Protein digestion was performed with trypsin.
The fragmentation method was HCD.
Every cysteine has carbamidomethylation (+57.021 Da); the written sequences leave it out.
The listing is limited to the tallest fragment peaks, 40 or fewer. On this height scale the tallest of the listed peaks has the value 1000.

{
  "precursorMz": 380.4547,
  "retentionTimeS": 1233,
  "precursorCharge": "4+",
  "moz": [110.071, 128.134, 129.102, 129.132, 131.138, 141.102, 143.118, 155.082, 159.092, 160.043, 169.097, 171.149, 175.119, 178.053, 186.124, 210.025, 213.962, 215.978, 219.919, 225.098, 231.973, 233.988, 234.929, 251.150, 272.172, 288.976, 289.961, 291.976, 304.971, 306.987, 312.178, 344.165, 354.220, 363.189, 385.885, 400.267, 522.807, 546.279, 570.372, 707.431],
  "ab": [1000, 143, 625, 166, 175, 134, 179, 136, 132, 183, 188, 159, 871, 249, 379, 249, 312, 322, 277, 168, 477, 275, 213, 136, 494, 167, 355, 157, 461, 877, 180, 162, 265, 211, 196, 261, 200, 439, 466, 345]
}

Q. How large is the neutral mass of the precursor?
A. 1517.790 Da. Working: subtract the proton mass 1.00728 from the m/z, then multiply by 4.

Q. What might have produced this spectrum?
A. M(ox)QAQSHLHGIKPR
Probability: 99%

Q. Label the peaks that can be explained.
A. 175.119 is y1 | 272.172 is y2 | 400.267 is y3 | 570.372 is y5 | 707.431 is y6 | 354.220 is y6^2 | 522.807 is y9^2 | 110.071 is immonium H

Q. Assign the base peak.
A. mz=110.071; ion=immonium H; description=the immonium ion of histidine

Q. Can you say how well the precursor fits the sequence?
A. The m/z should be 380.4544 in theory, so the error is +0.8 ppm.

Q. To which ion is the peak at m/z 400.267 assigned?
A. m/z 400.267 is y3: the last 3 residues (KPR), charge 1+.

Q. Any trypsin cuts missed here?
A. Zero missed sites.